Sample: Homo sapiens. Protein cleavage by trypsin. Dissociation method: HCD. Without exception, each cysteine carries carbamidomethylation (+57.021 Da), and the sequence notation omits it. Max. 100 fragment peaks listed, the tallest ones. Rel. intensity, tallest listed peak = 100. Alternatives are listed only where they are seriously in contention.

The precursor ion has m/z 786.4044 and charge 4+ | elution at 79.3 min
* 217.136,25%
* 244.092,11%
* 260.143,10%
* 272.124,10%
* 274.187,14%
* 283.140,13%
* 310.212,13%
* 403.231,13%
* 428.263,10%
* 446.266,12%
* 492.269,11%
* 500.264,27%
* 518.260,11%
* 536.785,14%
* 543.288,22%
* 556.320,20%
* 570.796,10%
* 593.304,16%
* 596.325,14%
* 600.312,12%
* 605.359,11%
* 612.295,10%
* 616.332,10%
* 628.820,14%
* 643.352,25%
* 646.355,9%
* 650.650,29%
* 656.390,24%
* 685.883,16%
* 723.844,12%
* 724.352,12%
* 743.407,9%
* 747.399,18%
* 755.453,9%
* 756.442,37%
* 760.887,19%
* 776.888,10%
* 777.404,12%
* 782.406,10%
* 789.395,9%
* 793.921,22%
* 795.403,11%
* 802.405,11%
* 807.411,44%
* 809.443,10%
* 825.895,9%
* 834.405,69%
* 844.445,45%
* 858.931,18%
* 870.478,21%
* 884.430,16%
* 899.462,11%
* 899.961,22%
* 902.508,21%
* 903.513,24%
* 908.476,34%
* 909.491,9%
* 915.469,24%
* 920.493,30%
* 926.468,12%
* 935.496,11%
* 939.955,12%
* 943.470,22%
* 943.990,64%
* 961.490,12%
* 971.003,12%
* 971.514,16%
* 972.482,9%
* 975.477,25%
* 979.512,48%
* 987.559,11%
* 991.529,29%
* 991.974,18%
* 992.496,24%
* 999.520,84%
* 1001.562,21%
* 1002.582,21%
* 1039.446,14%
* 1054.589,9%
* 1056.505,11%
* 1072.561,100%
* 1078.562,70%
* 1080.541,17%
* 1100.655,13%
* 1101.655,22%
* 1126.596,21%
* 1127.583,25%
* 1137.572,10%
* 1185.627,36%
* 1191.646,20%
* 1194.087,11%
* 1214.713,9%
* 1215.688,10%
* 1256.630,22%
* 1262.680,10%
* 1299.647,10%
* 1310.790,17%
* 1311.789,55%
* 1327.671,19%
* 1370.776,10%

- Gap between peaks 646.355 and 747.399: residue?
  Subtraction gives 101.044, which matches the residue mass of threonine (T) (101.048).

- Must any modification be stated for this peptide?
  No modifications to list.

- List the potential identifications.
  RSALQSINEWAAQTTDGKLPEVTKDVER 99%

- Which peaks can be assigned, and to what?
  403.231 = y3, 518.260 = y4, 646.355 = y5, 747.399 = y6, 1072.561 = y9, 536.785 = y9^2, 1370.776 = y12, 685.883 = y12^2, 743.407 = y13^2, 793.921 = y14^2, 844.445 = y15^2, 908.476 = y16^2, 943.990 = y17^2, 979.512 = y18^2, 1194.087 = y21^2, 428.263 = b4, 556.320 = b5, 643.352 = b6, 756.442 = b7, 870.478 = b8, 999.520 = b9, 500.264 = b9^2, 593.304 = b10^2, 1256.630 = b11, 628.820 = b11^2, 1327.671 = b12, 899.462 = y16-18^2, 899.961 = y16-17^2, 971.003 = y18-17^2, 244.092 = int(NE)

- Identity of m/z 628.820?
  Peak at m/z 628.820, assigned b11^2: the first 11 residues (RSALQSINEWA), charge 2+.

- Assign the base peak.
  m/z 1072.561 is identified as y9, representing the last 9 residues (PEVTKDVER), charge 1+.